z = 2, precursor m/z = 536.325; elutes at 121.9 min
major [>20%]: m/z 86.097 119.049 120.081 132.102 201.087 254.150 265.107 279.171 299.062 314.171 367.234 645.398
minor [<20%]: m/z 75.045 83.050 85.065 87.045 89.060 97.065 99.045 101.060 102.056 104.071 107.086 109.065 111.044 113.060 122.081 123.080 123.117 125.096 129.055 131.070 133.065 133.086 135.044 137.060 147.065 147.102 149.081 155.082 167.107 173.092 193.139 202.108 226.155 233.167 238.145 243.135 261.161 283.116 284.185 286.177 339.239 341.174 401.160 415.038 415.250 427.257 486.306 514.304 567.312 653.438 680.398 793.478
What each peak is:
132.102 y1
279.171 y2
645.398 y6
201.087 b2
314.171 b3
427.257 b4
680.398 b7
793.478 b8
261.161 y2-H2O
173.092 a2
286.177 a3
254.150 int PGV
367.234 int IPGV
514.304 int PGVLF
86.097 imm. L/I
102.056 imm. E
120.081 imm. F
Sequence: AEIIPGVLFI
Assignment confidence: 99%
PTMs: none; Backbone bonds with an ion: 6 of 9; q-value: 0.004; From protein: RuvB-like 2 (RUVBL2, Q9Y230); Residues: 289-298; Taxon: Homo sapiens; Residues whose order the peaks leave open: A1-E2, P5-V7

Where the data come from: The material is from Homo sapiens. HLA class I peptides immunopurified from 1x10^9 cells with W6/32 antibody, eluted with 1% TFA, 5 kDa filtered; Reprosil C18-Aqua capillary column, 180 min 7-40% acetonitrile gradient, Q Exactive Plus data-dependent MS/MS. The peptides went into the measurement without being digested by a protease. Fragmentation was carried out by HCD.